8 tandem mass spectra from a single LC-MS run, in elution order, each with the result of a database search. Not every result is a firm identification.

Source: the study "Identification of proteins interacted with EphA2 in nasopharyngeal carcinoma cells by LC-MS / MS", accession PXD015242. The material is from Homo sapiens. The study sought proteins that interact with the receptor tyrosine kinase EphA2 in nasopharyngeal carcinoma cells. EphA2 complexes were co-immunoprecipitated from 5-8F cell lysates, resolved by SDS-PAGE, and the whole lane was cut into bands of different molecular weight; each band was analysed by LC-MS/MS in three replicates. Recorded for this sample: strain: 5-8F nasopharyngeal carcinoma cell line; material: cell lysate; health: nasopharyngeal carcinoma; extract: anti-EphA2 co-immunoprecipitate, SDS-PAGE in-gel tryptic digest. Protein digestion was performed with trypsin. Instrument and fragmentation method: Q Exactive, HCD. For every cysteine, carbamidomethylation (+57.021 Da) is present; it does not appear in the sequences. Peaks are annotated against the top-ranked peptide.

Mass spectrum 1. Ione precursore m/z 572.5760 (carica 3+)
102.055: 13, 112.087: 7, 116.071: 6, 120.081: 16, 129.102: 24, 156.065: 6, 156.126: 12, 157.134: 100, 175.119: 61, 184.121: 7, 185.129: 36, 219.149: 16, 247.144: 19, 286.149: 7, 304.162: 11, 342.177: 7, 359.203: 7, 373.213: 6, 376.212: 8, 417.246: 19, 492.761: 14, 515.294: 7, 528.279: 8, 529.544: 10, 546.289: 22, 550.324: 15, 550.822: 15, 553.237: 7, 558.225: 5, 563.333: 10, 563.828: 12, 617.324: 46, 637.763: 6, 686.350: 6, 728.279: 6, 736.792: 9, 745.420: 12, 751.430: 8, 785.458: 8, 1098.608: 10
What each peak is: none made
Likeliest peptide: no peptide assigned

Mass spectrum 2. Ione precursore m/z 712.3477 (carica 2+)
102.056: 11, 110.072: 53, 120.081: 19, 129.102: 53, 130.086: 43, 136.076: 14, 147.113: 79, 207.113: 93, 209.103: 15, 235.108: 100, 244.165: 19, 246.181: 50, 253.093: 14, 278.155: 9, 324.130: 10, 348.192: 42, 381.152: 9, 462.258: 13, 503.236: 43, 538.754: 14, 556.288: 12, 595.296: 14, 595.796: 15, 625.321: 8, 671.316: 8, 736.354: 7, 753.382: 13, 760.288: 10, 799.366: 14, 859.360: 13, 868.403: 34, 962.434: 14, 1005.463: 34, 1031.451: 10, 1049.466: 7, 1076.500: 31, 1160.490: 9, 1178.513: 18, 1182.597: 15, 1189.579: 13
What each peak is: none made
Likeliest peptide: no confident match

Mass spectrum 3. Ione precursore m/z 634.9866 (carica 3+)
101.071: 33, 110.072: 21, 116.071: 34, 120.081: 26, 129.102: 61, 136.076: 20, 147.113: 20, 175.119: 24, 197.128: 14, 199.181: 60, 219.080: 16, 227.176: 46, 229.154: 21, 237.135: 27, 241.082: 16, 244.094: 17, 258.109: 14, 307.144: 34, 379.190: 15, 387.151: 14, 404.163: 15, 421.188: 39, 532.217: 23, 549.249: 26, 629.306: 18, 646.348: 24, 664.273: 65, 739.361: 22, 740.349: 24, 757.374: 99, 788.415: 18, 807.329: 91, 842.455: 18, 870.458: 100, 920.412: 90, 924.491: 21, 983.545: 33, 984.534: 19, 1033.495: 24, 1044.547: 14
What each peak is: none made
Likeliest peptide: unidentified

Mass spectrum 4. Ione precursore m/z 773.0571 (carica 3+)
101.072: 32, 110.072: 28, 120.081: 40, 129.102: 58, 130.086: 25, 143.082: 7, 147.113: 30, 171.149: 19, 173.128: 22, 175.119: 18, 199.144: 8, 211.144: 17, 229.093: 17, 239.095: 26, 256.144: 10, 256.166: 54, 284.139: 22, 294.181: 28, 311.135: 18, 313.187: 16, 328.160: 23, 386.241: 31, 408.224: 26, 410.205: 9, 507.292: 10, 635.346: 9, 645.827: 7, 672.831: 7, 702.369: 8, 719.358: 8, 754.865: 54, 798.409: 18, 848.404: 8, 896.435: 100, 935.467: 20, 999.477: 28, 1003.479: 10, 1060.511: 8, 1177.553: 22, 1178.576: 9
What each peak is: {"175.12": "y(1) +R", "754.87": "y(14) 2+", "896.44": "y(16) 2+ +PW", "199.14": "b(2) +VV", "313.19": "b(3) +N", "410.21": "b(5)-NH3", "171.15": "a(2)", "229.09": "int. NGG", "328.16": "int. VNGG"}
Likeliest peptide: VVNGGVPWPSPCPSPSSRPPSR, 0.60 or anything else, 0.40
Apparently also in the isolation window: AALLNQHYQVNFK/2 at m/z 773.42, with b(2) 143.08, y(1) 147.11, b(3) 256.17, y(2) 294.18, y(3) 408.22, y(4) 507.29, y(5) 635.35, y(6) 798.41, y(7) 935.47

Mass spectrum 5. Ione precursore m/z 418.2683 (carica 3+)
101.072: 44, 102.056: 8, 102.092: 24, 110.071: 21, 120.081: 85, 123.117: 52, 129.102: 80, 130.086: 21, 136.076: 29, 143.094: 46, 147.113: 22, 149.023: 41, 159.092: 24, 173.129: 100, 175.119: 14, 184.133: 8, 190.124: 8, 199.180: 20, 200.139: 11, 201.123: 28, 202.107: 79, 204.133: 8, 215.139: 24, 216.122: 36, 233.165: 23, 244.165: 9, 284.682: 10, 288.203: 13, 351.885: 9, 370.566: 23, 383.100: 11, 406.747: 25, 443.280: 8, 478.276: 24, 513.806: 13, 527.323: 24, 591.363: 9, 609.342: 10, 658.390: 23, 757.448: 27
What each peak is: none made
Likeliest peptide: not identified

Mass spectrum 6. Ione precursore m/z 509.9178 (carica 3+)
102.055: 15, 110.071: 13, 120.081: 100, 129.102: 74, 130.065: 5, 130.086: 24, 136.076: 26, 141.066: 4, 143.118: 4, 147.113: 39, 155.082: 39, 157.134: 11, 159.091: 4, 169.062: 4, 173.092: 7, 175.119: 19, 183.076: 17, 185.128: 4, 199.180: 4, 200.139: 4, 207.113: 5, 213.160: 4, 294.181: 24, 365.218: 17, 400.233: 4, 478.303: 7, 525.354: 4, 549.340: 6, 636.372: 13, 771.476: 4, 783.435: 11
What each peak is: none made
Likeliest peptide: unidentified

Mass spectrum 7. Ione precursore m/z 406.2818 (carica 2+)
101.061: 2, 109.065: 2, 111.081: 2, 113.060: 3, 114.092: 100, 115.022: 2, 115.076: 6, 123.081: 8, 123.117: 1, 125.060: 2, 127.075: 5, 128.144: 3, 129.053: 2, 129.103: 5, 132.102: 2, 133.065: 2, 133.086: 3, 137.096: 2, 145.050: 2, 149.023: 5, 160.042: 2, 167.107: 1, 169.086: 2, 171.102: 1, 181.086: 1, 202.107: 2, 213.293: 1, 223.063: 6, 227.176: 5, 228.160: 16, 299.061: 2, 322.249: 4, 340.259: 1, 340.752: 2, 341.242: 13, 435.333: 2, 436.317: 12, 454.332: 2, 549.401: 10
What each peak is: none made
Likeliest peptide: unassigned

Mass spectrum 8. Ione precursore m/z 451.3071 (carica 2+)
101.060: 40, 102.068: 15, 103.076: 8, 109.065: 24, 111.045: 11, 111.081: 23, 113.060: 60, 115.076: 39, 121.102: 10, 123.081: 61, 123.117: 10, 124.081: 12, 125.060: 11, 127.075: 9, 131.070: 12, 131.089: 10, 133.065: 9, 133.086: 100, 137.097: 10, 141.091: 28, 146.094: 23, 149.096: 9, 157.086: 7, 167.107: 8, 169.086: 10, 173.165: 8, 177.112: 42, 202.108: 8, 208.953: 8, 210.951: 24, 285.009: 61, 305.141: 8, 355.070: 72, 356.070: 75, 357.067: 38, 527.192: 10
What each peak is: none made
Likeliest peptide: unassigned